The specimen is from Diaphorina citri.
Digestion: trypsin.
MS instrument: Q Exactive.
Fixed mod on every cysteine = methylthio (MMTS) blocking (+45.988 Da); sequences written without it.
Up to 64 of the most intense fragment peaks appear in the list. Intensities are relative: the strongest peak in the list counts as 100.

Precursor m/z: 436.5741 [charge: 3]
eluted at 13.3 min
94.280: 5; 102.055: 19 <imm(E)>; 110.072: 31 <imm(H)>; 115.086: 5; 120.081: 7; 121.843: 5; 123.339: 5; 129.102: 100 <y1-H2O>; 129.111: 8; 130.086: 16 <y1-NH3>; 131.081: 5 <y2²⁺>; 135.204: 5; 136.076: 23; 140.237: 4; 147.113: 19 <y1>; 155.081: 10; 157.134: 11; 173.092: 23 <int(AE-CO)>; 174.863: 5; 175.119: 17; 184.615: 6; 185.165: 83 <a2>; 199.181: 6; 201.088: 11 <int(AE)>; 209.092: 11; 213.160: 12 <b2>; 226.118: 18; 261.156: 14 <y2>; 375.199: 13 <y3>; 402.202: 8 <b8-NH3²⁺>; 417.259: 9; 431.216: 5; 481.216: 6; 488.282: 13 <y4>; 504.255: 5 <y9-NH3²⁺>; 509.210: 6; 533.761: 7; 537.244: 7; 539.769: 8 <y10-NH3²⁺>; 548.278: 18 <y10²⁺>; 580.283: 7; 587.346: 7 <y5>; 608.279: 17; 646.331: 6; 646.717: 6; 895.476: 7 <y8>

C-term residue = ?
K, lysine.

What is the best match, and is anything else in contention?
VIAEGNHVINNK (secure, 99%)

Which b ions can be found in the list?
b2.